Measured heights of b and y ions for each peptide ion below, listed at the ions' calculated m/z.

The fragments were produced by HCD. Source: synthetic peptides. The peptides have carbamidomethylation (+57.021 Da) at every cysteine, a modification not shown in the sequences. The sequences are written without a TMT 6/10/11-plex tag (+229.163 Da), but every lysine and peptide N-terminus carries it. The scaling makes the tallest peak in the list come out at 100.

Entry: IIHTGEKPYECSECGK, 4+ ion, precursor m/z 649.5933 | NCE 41
217.15 2 y2++
297.17 6 y3++
297.20 29 b3++
343.25 65 b1
347.73 14 b4++
376.24 5 b5++
376.28 43 y1
413.26 27 b7+++
433.30 99 y2
440.76 13 b6++
445.61 7 b8+++
456.34 100 b2
499.97 6 b9+++
542.98 7 b10+++
619.39 46 b7++
667.91 3 b8++
694.44 4 b4
722.37 23 y4
749.45 8 b9++
751.47 3 b5
809.40 23 y5
813.97 12 b10++
880.51 15 b6
969.43 8 y6
1098.48 4 y7

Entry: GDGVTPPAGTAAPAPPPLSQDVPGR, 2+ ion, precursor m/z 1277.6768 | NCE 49
175.12 31 y1
232.14 4 y2
287.19 12 b1
329.19 39 y3
402.22 98 b2
428.26 62 y4
459.24 100 b3
543.29 4 y5
558.31 48 b4
659.36 23 b5
671.35 3 y6
756.41 2 b6
758.38 4 y7
871.46 2 y8
924.50 2 b8
968.52 5 y9
981.52 1 b9
1048.56 3 y22++
1065.57 5 y10
1082.57 1 b10
1153.61 1 b11
1162.62 6 y11
1233.66 1 y12
1330.71 4 y13

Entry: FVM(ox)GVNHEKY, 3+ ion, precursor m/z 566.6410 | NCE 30
182.08 9 y1
377.24 10 b1
403.22 83 y4++
460.25 45 y5++
476.31 14 b2
509.78 4 y6++
515.77 30 b7++
538.29 5 y7++
539.34 100 y2
580.29 34 b8++
611.81 2 y8++
623.34 13 b3
661.34 3 y9++
668.38 71 y3
680.36 26 b4
779.43 16 b5
805.44 20 y4
893.48 17 b6
919.48 13 y5
1075.57 2 y7

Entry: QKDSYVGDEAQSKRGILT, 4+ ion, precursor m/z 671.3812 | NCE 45
120.07 4 y1
233.15 6 y2
358.23 28 b1
415.76 100 b3++
459.28 31 b4++
540.81 29 b5++
559.36 8 y5
590.34 9 b6++
601.87 5 y9++
618.85 8 b7++
666.40 6 y10++
676.37 41 b8++
708.72 1 b13+++
740.89 12 b9++
752.42 5 y12++
776.41 4 b10++
801.95 2 y13++
830.51 4 b3
883.49 2 y14++
917.55 2 b4
927.00 3 y15++
984.52 1 y16++
1003.65 1 y7
1080.61 2 b5
1202.74 1 y9
1331.78 2 y10

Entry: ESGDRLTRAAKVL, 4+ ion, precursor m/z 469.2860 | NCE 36
132.10 13 y1
231.17 15 y2
359.21 28 b1
382.21 20 b8+++
387.70 35 b5++
419.62 100 y9+++
446.24 9 b2
494.33 43 y7++
494.77 9 b7++
503.27 30 b3
505.98 67 y12+++
550.87 74 y8++
588.43 13 y3
618.29 65 b4
730.50 13 y5

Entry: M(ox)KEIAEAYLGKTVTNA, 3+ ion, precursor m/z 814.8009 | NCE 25
204.10 30 y2
305.15 56 y3
488.80 7 b4++
524.32 10 b5++
588.84 10 b6++
624.36 21 b7++
705.89 27 b8++
762.43 32 b9++
790.45 11 y13++
919.54 15 y7
1020.09 100 b12++
1069.63 97 b13++
1120.15 51 b14++

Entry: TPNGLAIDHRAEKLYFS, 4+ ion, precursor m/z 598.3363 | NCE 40
106.05 3 y1
253.12 6 y2
331.22 74 b1
428.27 1 b2
542.31 17 b3
599.34 100 b4
621.36 2 b13+++
621.86 5 y8++
659.05 2 b14+++
690.39 55 y9++
712.42 14 b5
713.41 6 b15+++
747.90 7 y10++
752.91 1 b12++
783.46 8 b6
804.44 7 y11++
839.96 14 y12++
886.52 2 y5
896.50 1 y13++
925.01 1 y14++
1011.57 3 b8
1086.60 2 y7

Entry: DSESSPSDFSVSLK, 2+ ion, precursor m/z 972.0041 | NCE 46
345.20 100 b1
376.28 69 y1
432.23 50 b2
489.36 19 y2
561.27 82 b3
576.39 30 y3
648.30 56 b4
675.46 7 y4
735.34 36 b5
762.49 7 y5
832.39 1 b6
909.56 4 y6
919.42 4 b7
1034.45 39 b8
1111.62 2 y8
1181.52 3 b9
1268.55 2 b10

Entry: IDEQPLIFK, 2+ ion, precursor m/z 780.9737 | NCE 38
343.25 45 b1
376.28 67 y1
458.28 100 b2
523.34 84 y2
587.32 80 b3
636.43 39 y3
715.38 93 b4
749.51 10 y4
812.44 15 b5
846.57 93 y5
925.52 38 b6
974.62 9 y6
1038.60 25 b7
1103.67 11 y7
1185.67 7 b8
1218.69 12 y8

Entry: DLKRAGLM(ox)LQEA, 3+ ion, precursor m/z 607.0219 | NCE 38
219.10 12 y2
345.20 92 b1
347.16 6 y3
408.27 18 b3++
458.28 10 b2
486.32 18 b4++
521.84 6 b5++
550.35 41 b6++
606.90 100 b7++
680.41 49 b8++
736.95 12 b9++
737.93 6 y11++
800.98 33 b10++

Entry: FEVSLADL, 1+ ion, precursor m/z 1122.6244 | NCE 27
377.24 17 b1
506.28 47 b2
605.35 62 b3
692.38 51 b4
746.39 1 y7
805.47 68 b5
876.50 74 b6
991.53 100 b7

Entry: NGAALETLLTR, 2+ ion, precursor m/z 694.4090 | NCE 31
175.12 100 y1
276.17 15 y2
344.21 62 b1
389.25 10 y3
401.23 23 b2
472.27 33 b3
502.33 6 y4
543.31 34 b4
603.38 67 y5
656.39 33 b5
732.43 14 y6
785.44 48 b6
845.51 12 y7
886.48 27 b7
916.55 17 y8
987.58 8 y9
999.57 24 b8
1044.60 20 y10
1112.65 15 b9
1213.70 12 b10

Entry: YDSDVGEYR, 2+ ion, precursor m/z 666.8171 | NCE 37
175.12 43 y1
338.18 90 y2
393.23 13 b1
467.22 2 y3
508.26 38 b2
524.25 7 y4
595.29 7 b3
623.31 95 y5
710.32 100 b4
738.34 4 y6
809.39 16 b5
825.37 39 y7
866.41 30 b6
940.40 13 y8
995.45 43 b7
1158.52 9 b8